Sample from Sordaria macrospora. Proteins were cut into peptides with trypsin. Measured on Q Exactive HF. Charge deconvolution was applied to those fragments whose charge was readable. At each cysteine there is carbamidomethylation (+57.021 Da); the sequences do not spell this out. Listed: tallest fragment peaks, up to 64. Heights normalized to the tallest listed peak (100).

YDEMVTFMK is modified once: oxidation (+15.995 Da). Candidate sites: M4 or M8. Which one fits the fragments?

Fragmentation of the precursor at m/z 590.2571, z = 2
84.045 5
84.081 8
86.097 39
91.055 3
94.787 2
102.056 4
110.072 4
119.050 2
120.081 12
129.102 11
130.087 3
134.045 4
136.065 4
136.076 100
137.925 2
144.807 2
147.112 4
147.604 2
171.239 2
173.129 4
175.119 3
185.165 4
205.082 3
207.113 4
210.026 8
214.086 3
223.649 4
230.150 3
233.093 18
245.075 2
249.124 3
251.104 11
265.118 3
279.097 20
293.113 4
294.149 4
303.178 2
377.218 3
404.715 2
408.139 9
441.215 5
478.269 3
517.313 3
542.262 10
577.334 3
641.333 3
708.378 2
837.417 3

The fragment evidence, y2+ at 294.149, y3+ at 441.215 and y4+ at 542.262, agrees with M8 but not with M4. The modified site is M8, giving YDEMVTFM(+15.99)K.

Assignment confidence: 99%
Fragment matches: y1+ +K at 147.112 | y2+ +M(+15.99) at 294.149 | y3+ +F at 441.215 | y4+ +T at 542.262 | y5+ +V at 641.333 | b2+ +YD at 279.097 | b3+ +E at 408.139 | y1-H2O+ at 129.102 | y1-NH3+ at 130.087 | y2-CH4SO+ at 230.150 | y3-CH4SO+ at 377.218 | y5-CH4SO+ at 577.334 | y7-CH4SO+ at 837.417 | a2+ at 251.104 | internal DE at 245.075 | internal TF at 249.124 | imm E-H2O at 84.045 | imm K-NH3 at 84.081 | imm E at 102.056 | imm F at 120.081 | imm Y at 136.076